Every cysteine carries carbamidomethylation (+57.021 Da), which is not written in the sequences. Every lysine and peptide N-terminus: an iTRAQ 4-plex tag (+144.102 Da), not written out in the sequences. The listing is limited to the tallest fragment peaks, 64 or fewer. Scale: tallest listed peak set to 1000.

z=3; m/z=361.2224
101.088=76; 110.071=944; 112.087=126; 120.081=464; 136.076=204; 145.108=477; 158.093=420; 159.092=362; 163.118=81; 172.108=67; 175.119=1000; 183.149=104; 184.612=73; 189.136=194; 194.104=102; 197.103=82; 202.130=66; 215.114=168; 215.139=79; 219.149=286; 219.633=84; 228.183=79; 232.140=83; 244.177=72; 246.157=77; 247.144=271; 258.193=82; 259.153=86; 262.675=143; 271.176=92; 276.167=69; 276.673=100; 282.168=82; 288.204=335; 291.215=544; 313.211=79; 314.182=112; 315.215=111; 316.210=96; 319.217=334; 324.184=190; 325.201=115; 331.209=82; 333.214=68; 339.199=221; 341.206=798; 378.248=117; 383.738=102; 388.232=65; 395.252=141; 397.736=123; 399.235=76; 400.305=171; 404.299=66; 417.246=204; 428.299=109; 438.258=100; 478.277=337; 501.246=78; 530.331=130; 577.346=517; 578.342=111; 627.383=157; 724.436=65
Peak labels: 175.12 is y1+ +R | 288.20 is y2+ +L | 417.25 is y3+ +E | 530.33 is y4+ +I | 627.38 is y5+ +P | 724.44 is y6+ +P | 202.13 is b1+ +G | 276.67 is b4++ +RPP | 333.21 is b5++ +I | 397.74 is b6++ +E | 158.09 is y1-NH3+ | 271.18 is y2-NH3+ | 399.24 is y3-H2O+ | 341.21 is b2-NH3+ | 438.26 is b3-NH3+ | 219.63 is b3-NH3++ | 112.09 is immonium R-NH3 | 145.11 is tag ion
Candidates, best first:
- GRPPIELR - 90%
PTMs: only the fixed ones
Calculated mass: 1080.6526 Da
Mass error: -6.6 ppm
Explained intensity: 36%
Cleavages seen: 7 of 7
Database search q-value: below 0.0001
Species: Mus musculus

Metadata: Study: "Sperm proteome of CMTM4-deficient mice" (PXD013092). Organism of origin: Mus musculus. Conditions of this sample: material: sperm; itraq mix: Cmtm4 knockout and wild type. The protease used was trypsin. Instrument | Q Exactive.